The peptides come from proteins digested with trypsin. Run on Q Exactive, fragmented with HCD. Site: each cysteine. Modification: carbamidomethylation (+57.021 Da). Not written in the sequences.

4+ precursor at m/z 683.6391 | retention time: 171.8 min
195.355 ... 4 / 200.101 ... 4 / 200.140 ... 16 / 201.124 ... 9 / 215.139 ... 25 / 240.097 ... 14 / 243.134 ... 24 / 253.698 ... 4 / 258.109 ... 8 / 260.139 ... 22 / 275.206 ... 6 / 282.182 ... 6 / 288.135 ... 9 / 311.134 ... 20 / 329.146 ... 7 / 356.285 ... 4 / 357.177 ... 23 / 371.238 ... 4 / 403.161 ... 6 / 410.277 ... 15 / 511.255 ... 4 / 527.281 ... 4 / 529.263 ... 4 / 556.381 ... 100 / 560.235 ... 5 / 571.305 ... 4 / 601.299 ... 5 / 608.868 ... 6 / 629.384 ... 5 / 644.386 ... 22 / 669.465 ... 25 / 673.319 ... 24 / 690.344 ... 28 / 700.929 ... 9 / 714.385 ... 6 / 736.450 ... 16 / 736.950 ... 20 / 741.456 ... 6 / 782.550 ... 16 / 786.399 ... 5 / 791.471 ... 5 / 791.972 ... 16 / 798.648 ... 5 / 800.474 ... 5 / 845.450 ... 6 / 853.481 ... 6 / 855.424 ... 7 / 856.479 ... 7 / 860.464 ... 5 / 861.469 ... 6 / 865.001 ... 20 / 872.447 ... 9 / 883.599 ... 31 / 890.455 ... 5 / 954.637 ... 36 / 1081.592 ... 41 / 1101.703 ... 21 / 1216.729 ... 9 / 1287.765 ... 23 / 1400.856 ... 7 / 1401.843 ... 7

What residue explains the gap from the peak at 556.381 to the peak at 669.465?
Between the peaks lies a gap of 113.084, matching leucine or isoleucine (L/I), for which the residue mass is 113.084.

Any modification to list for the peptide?
No, none.

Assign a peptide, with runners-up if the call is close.
IENIGYLSIEQALADFATLIPALKK (prob. 99%)

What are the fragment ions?
  275.206 y2
  556.381 y5
  669.465 y6
  782.550 y7
  883.599 y8
  954.637 y9
  1101.703 y10
  1216.729 y11
  608.868 y11^2
  1287.765 y12
  644.386 y12^2
  1400.856 y13
  700.929 y13^2
  736.450 y14^2
  800.474 y15^2
  865.001 y16^2
  243.134 b2
  357.177 b3
  527.281 b5
  690.344 b6
  890.455 b8
  791.471 y15-18^2
  856.479 y16-17^2
  673.319 b6-17
  786.399 b7-17
  872.447 b8-18
  215.139 a2
  200.101 int. QA
  201.124 int. LS
  240.097 int. EQ-18
  258.109 int. EQ
  282.182 int. IPA
  311.134 int. EQA-18
  329.146 int. EQA
  410.277 int. PALK
  736.950 y14^2+i

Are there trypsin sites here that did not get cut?
The chain stayed uncut after K24, which makes 1.